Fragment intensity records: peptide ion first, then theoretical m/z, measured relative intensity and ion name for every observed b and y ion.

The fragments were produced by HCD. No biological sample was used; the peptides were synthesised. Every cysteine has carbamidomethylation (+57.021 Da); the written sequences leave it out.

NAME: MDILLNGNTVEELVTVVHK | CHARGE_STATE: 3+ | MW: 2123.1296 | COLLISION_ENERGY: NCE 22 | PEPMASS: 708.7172
No.|m/e|INTENSITY|annotation
1|1329.64|1|b12
2|1053.59|7|y9
3|997.05|16|y18^2
4|939.54|17|y17^2
5|883.00|62|y16^2
6|826.45|100|y15^2
7|769.91|92|y14^2
8|712.89|27|y13^2
9|700.37|7|b6
10|684.38|4|y12^2
11|682.42|4|y6
12|586.33|14|b5
13|583.36|6|y5
14|482.31|2|y4
15|473.24|21|b4
16|383.24|2|y3
17|360.16|38|b3
18|247.07|21|b2
19|147.11|2|y1

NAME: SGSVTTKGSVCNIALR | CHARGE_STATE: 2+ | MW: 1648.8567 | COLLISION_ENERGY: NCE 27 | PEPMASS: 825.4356
No.|m/e|INTENSITY|annotation
1|1475.75|3|b15
2|1362.67|1|b14
3|1319.71|20|y12
4|1291.63|2|b13
5|1218.66|22|y11
6|1178.55|1|b12
7|1117.61|28|y10
8|1064.50|1|b11
9|989.52|100|y9
10|932.50|15|y8
11|904.47|3|b10
12|845.47|10|y7
13|805.41|5|b9
14|781.92|2|y15^2
15|753.41|5|y14^2
16|746.40|15|y6
17|718.37|6|b8
18|709.89|7|y13^2
19|661.35|10|b7
20|660.36|19|y12^2
21|609.83|11|y11^2
22|586.37|2|y5
23|559.31|11|y10^2
24|533.26|6|b6
25|472.32|2|y4
26|432.21|9|b5
27|359.24|8|y3
28|331.16|5|b4
29|288.20|3|y2
30|232.09|10|b3
31|175.12|10|y1

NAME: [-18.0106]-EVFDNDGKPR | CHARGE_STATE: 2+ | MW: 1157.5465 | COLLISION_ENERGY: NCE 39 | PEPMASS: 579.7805
No.|m/e|INTENSITY|annotation
1|948.45|11|y8
2|801.38|56|y7
3|686.36|44|y6
4|572.32|41|y5
5|474.73|9|y8^2
6|473.20|2|b4
7|457.29|93|y4
8|401.20|20|y7^2
9|400.27|7|y3
10|358.18|5|b3
11|343.68|16|y6^2
12|286.66|4|y5^2
13|272.17|100|y2
14|211.11|5|b2
15|175.12|24|y1

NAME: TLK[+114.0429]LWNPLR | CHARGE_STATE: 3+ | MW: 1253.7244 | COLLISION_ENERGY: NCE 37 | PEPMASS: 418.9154
No.|m/e|INTENSITY|annotation
1|798.46|10|y6
2|685.38|25|y5
3|570.36|4|b4
4|499.30|32|y4
5|457.28|12|b3
6|385.26|100|y3
7|288.20|19|y2
8|285.68|1|b4^2
9|215.14|8|b2
10|193.13|17|y3^2
11|175.12|47|y1

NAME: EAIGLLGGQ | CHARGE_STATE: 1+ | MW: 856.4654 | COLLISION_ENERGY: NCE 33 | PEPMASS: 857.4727
No.|m/e|INTENSITY|annotation
1|657.39|23|y7
2|484.28|73|b5
3|374.20|70|y4
4|371.19|100|b4
5|314.17|39|b3
6|261.12|43|y3
7|204.10|23|y2
8|201.09|25|b2
9|147.08|34|y1

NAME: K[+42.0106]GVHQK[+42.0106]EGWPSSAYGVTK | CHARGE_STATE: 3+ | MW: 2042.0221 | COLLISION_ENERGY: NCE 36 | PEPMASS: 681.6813
No.|m/e|INTENSITY|annotation
1|1134.57|18|b9
2|1095.55|2|y10
3|948.49|63|b8
4|909.47|100|y9
5|891.47|36|b7
6|812.41|49|y8
7|762.43|24|b6
8|725.38|34|y7
9|638.35|11|y6
10|592.32|29|b5
11|567.79|8|b9^2
12|567.31|22|y5
13|474.75|10|b8^2
14|464.26|23|b4
15|455.24|26|y9^2
16|446.24|14|b7^2
17|404.25|25|y4
18|381.72|13|b6^2
19|347.23|6|y3
20|327.20|5|b3
21|248.16|23|y2
22|228.13|6|b2
23|147.11|12|y1

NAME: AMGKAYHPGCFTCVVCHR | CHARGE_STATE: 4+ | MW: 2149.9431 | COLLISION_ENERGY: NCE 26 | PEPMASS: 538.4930
No.|m/e|INTENSITY|annotation
1|931.42|3|y7
2|882.38|6|y14^2
3|830.38|17|y6
4|790.84|17|b14^2
5|759.36|44|b7
6|741.31|36|b13^2
7|696.80|61|y11^2
8|693.98|7|y17^3
9|670.35|26|y5
10|661.29|21|b12^2
11|650.30|100|y16^3
12|648.28|12|y10^2
13|631.29|6|y15^3
14|622.30|6|b6
15|619.77|6|y9^2
16|610.77|11|b11^2
17|588.59|9|y14^3
18|571.28|84|y4
19|537.24|9|b10^2
20|472.21|81|y3
21|466.22|8|y7^2
22|464.87|87|y11^3
23|441.20|9|b12^3
24|415.69|8|y6^2
25|388.20|3|b4
26|380.18|12|b7^2
27|335.68|6|y5^2
28|312.18|9|y2
29|286.14|20|y4^2
30|260.11|3|b3
31|236.61|6|y3^2
32|203.08|11|b2
33|175.12|13|y1

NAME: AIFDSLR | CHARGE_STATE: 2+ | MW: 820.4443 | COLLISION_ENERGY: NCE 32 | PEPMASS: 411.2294
No.|m/e|INTENSITY|annotation
1|750.41|2|y6
2|637.33|100|y5
3|490.26|28|y4
4|375.24|49|y3
5|288.20|2|y2
6|185.13|14|b2
7|175.12|16|y1

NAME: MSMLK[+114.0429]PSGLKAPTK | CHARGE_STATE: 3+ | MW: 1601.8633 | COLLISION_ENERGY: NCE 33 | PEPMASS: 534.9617
No.|m/e|INTENSITY|annotation
1|1253.76|1|y11
2|1140.67|5|y10
3|898.54|100|y9
4|801.48|9|y8
5|736.42|22|y13^2
6|714.45|6|y7
7|705.34|2|b5
8|692.90|13|y12^2
9|657.43|2|y6
10|627.38|17|y11^2
11|570.84|45|y10^2
12|544.35|7|y5
13|463.20|2|b4
14|449.77|19|y9^2
15|416.25|12|y4
16|401.25|1|y8^2
17|350.12|6|b3
18|345.21|18|y3
19|248.16|3|y2
20|219.08|28|b2
21|147.11|8|y1